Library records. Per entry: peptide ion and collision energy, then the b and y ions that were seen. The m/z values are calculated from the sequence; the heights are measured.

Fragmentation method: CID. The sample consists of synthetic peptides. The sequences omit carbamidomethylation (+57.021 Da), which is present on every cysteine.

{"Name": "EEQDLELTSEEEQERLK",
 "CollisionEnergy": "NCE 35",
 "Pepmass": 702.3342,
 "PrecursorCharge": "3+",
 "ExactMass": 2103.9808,
 "masses": [259.092, 260.197, 273.174, 337.203, 387.151, 416.298, 466.246, 502.178, 530.767, 545.341, 574.283, 615.262, 624.807, 673.399, 681.349, 744.305, 745.870, 802.412, 802.442, 857.389, 859.926, 923.955, 931.484, 958.436, 979.945, 988.476, 1045.468, 1060.527, 1147.559, 1174.511, 1248.607, 1303.554, 1361.691, 1490.733],
 "heights": [9, 15, 3, 18, 10, 22, 52, 27, 51, 21, 121, 36, 271, 103, 645, 25, 1000, 299, 299, 18, 332, 210, 566, 18, 26, 20, 11, 16, 9, 4, 4, 2, 1, 1],
 "ann": ["b2+", "y2+", "y4++", "y5++", "b3+", "y3+", "y7++", "b4+", "y8++", "y4+", "y9++", "b5+", "y10++", "y5+", "y11++", "b6+", "y12++", "y13++", "y6+", "b7+", "y14++", "y15++", "y7+", "b8+", "b16++", "y16++", "b9+", "y8+", "y9+", "b10+", "y10+", "b11+", "y11+", "y12+"]}

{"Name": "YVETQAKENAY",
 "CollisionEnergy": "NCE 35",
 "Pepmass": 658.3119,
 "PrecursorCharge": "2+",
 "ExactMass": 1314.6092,
 "masses": [253.118, 263.139, 348.172, 367.161, 392.182, 410.714, 412.201, 475.235, 493.229, 496.204, 527.246, 532.256, 567.775, 576.780, 621.288, 624.299, 692.325, 695.336, 820.420, 823.394, 924.442, 949.463, 1053.485, 1063.505, 1134.543, 1152.553],
 "heights": [69, 209, 1, 20, 137, 3, 30, 24, 105, 38, 53, 124, 1000, 27, 212, 222, 223, 383, 66, 149, 265, 83, 433, 163, 208, 16],
 "ann": ["y2+", "b2+", "y6++", "y3+", "b3+", "b7++", "y7++", "b8++", "b4+", "y4+", "y9++", "b9++", "b10++", "y10++", "b5+", "y5+", "b6+", "y6+", "b7+", "y7+", "y8+", "b8+", "y9+", "b9+", "b10+", "y10+"]}

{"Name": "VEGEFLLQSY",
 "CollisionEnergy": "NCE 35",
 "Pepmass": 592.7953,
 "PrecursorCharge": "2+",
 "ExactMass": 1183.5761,
 "masses": [182.081, 229.118, 269.113, 286.140, 397.172, 415.182, 510.256, 562.251, 623.340, 675.335, 770.408, 788.419, 899.451, 916.477, 956.472, 1003.509, 1085.515],
 "heights": [128, 27, 225, 11, 243, 85, 912, 192, 144, 1000, 132, 343, 17, 305, 18, 326, 2],
 "ann": ["y1+", "b2+", "y2+", "b3+", "y3+", "b4+", "y4+", "b5+", "y5+", "b6+", "y6+", "b7+", "y7+", "b8+", "y8+", "b9+", "y9+"]}

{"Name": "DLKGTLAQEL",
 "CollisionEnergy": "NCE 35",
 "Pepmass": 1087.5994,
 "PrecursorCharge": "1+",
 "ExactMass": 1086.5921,
 "masses": [357.213, 389.203, 414.235, 460.240, 515.282, 573.324, 628.366, 674.372, 699.404, 731.393, 827.462, 859.488, 956.505, 972.572],
 "heights": [7, 12, 15, 8, 44, 20, 160, 14, 196, 79, 274, 358, 745, 1000],
 "ann": ["b3+", "y3+", "b4+", "y4+", "b5+", "y5+", "b6+", "y6+", "b7+", "y7+", "b8+", "y8+", "b9+", "y9+"]}

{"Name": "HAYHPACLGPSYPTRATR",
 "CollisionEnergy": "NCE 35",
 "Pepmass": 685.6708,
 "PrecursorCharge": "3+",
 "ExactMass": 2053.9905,
 "masses": [209.103, 252.156, 276.167, 339.161, 347.204, 351.206, 372.167, 419.177, 476.254, 503.305, 504.229, 509.226, 524.780, 553.291, 596.272, 604.353, 606.278, 609.833, 677.315, 677.803, 689.848, 701.405, 725.367, 726.330, 773.893, 776.854, 837.346, 842.423, 854.904, 864.469, 890.423, 923.954, 940.947, 950.430, 951.501, 959.473, 1007.452, 1048.553, 1105.575, 1191.536, 1218.659, 1354.600, 1449.727, 1546.779],
 "heights": [71, 1, 4, 7, 3, 2, 78, 12, 8, 5, 17, 100, 16, 44, 12, 13, 15, 10, 109, 109, 2, 8, 93, 18, 967, 4, 7, 696, 7, 3, 13, 1000, 16, 20, 17, 182, 11, 5, 3, 3, 2, 5, 2, 1],
 "ann": ["b2+", "y4++", "y2+", "b6++", "y3+", "y6++", "b3+", "b7++", "y8++", "y4+", "b9++", "b4+", "y9++", "y10++", "b11++", "y5+", "b5+", "y11++", "b6+", "b12++", "y12++", "y6+", "y13++", "b13++", "y14++", "b14++", "b7+", "y15++", "b15++", "y7+", "b16++", "y16++", "b17++", "b8+", "y8+", "y17++", "b9+", "y9+", "y10+", "b11+", "y11+", "b12+", "y13+", "y14+"]}

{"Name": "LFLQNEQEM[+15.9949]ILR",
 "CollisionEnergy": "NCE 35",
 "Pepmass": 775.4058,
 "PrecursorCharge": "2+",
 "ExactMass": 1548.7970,
 "masses": [261.160, 288.203, 374.244, 401.287, 403.215, 467.737, 502.302, 524.758, 548.323, 588.788, 616.345, 645.330, 677.365, 718.864, 745.388, 805.424, 873.446, 934.466, 1002.489, 1048.509, 1149.525, 1176.568, 1262.609, 1289.652, 1375.693, 1436.720],
 "heights": [144, 197, 72, 147, 5, 8, 85, 16, 209, 143, 107, 1000, 300, 137, 81, 407, 79, 265, 64, 750, 71, 260, 169, 135, 229, 1],
 "ann": ["b2+", "y2+", "b3+", "y3+", "y6++", "y7++", "b4+", "y8++", "y4+", "y9++", "b5+", "y10++", "y5+", "y11++", "b6+", "y6+", "b7+", "y7+", "b8+", "y8+", "b9+", "y9+", "b10+", "y10+", "b11+", "y11+"]}

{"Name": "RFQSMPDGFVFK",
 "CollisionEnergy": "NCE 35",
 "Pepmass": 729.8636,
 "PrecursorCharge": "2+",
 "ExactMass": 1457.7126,
 "masses": [294.181, 304.177, 374.184, 393.250, 405.213, 432.235, 460.208, 514.250, 519.267, 533.742, 540.318, 578.279, 583.277, 597.340, 650.308, 656.811, 712.366, 747.361, 809.419, 862.388, 919.409, 940.460, 1027.492, 1066.477, 1155.550, 1165.546, 1302.619, 1312.614],
 "heights": [265, 42, 1, 79, 2, 26, 18, 1, 40, 89, 24, 1, 50, 741, 287, 14, 89, 9, 183, 1000, 149, 22, 30, 428, 8, 820, 29, 270],
 "ann": ["y2+", "b2+", "b6++", "y3+", "y7++", "b3+", "b8++", "y9++", "b4+", "b9++", "y4+", "y10++", "b10++", "y5+", "b5+", "b11++", "y6+", "b6+", "y7+", "b7+", "b8+", "y8+", "y9+", "b9+", "y10+", "b10+", "y11+", "b11+"]}

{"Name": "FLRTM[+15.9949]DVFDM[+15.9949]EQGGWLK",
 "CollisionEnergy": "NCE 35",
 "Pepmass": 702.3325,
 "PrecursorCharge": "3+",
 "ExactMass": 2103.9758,
 "masses": [209.134, 252.152, 260.197, 261.160, 333.176, 390.689, 409.214, 417.261, 440.223, 446.276, 482.731, 503.298, 513.758, 518.309, 540.245, 560.319, 571.271, 613.779, 644.789, 663.313, 665.344, 688.378, 709.310, 720.827, 773.339, 780.371, 817.420, 879.439, 922.919, 923.400, 964.456, 979.461, 979.942, 1026.508, 1079.483, 1141.535, 1226.551, 1288.570, 1325.620, 1417.613],
 "heights": [10, 7, 128, 95, 26, 77, 63, 143, 256, 117, 60, 118, 231, 195, 339, 439, 347, 423, 487, 106, 213, 1000, 78, 91, 316, 209, 338, 410, 281, 469, 164, 42, 658, 148, 209, 80, 129, 7, 5, 10],
 "ann": ["b3++", "y4++", "y2+", "b2+", "b5++", "b6++", "y7++", "b3+", "b7++", "y3+", "y8++", "y4+", "b8++", "b4+", "y9++", "y5+", "b9++", "y10++", "b10++", "y11++", "b5+", "y6+", "b11++", "y12++", "b12++", "b6+", "y7+", "b7+", "y15++", "b15++", "y8+", "y16++", "b16++", "b8+", "y9+", "b9+", "y10+", "b10+", "y11+", "b11+"]}

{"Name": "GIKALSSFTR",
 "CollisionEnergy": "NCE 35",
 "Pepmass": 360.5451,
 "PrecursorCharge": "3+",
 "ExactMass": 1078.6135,
 "masses": [138.587, 171.113, 175.119, 212.121, 242.168, 255.637, 276.167, 285.684, 299.153, 299.208, 329.200, 370.245, 391.214, 402.734, 423.235, 453.258, 455.261, 483.329, 510.267, 570.361, 597.299, 657.393, 781.420, 804.461],
 "heights": [6, 209, 133, 329, 108, 602, 683, 345, 373, 373, 211, 33, 22, 146, 800, 68, 1000, 494, 411, 300, 64, 141, 3, 2],
 "ann": ["y2++", "b2+", "y1+", "y3++", "b5++", "y4++", "y2+", "b6++", "y5++", "b3+", "b7++", "b4+", "y7++", "b8++", "y3+", "b9++", "y8++", "b5+", "y4+", "b6+", "y5+", "b7+", "y7+", "b8+"]}

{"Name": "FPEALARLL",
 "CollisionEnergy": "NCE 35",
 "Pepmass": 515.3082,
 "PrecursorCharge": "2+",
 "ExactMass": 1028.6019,
 "masses": [245.128, 245.186, 293.208, 374.171, 393.219, 393.248, 401.287, 441.774, 445.208, 449.761, 472.324, 558.292, 585.408, 629.329, 656.445, 785.430, 785.488, 882.541, 898.515],
 "heights": [136, 136, 14, 88, 87, 87, 91, 1000, 67, 183, 265, 59, 225, 26, 258, 369, 369, 41, 23],
 "ann": ["b2+", "y2+", "y5++", "b3+", "b7++", "y7++", "y3+", "y8++", "b4+", "b8++", "y4+", "b5+", "y5+", "b6+", "y6+", "b7+", "y7+", "y8+", "b8+"]}

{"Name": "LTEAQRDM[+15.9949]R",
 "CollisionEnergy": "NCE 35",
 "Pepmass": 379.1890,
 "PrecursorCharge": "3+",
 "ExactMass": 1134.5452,
 "masses": [175.119, 215.139, 219.094, 297.145, 322.154, 344.182, 350.193, 361.174, 396.693, 407.706, 415.219, 437.181, 461.214, 511.738],
 "heights": [37, 232, 3, 11, 187, 13, 21, 221, 171, 70, 24, 8, 1000, 441],
 "ann": ["y1+", "b2+", "y3++", "y4++", "y2+", "b3+", "b6++", "y5++", "y6++", "b7++", "b4+", "y3+", "y7++", "y8++"]}

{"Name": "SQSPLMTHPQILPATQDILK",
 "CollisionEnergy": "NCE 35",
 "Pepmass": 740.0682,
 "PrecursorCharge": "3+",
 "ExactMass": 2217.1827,
 "masses": [216.098, 260.197, 303.130, 373.281, 400.183, 443.256, 488.308, 499.798, 513.267, 554.266, 556.340, 616.366, 620.369, 644.307, 667.350, 668.895, 715.877, 745.355, 751.395, 787.949, 788.451, 882.414, 885.504, 910.011, 923.462, 958.537, 979.467, 998.588, 1002.053, 1107.525, 1111.672, 1220.609, 1333.693, 1336.783, 1430.746, 1602.831],
 "heights": [38, 1, 43, 2, 1, 29, 5, 6, 8, 3, 19, 7, 5, 15, 34, 113, 6, 2, 6, 33, 20, 8, 68, 14, 2, 702, 5, 7, 1000, 3, 2, 3, 5, 1, 1, 1],
 "ann": ["b2+", "y2+", "b3+", "y3+", "b4+", "y8++", "y4+", "y9++", "b5+", "b10++", "y10++", "y5+", "y11++", "b6+", "b12++", "y12++", "b13++", "b7+", "b14++", "y14++", "y7+", "b8+", "y8+", "y16++", "b17++", "y17++", "b9+", "y9+", "y18++", "b10+", "y10+", "b11+", "b12+", "y12+", "b13+", "b15+"]}

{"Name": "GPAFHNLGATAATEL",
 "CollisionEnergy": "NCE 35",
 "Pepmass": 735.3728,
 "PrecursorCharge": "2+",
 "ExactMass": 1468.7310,
 "masses": [226.119, 261.145, 362.192, 369.190, 373.187, 433.219, 433.229, 483.743, 504.266, 510.246, 519.262, 549.283, 554.780, 605.304, 605.314, 622.817, 624.289, 658.336, 669.826, 676.351, 706.862, 737.373, 794.394, 846.457, 865.432, 960.500, 966.479, 1037.516, 1097.559, 1108.553, 1209.601, 1244.627, 1315.664, 1338.644],
 "heights": [12, 48, 135, 4, 55, 96, 96, 9, 100, 149, 46, 2, 138, 512, 512, 23, 69, 22, 1000, 46, 15, 9, 105, 54, 412, 44, 374, 484, 61, 674, 310, 18, 6, 5],
 "ann": ["b3+", "y2+", "y3+", "b7++", "b4+", "b9++", "y4+", "b10++", "y5+", "b5+", "b11++", "y11++", "b12++", "b13++", "y6+", "y12++", "b6+", "y13++", "b14++", "y7+", "y14++", "b7+", "b8+", "y9+", "b9+", "y10+", "b10+", "b11+", "y11+", "b12+", "b13+", "y12+", "y13+", "b14+"]}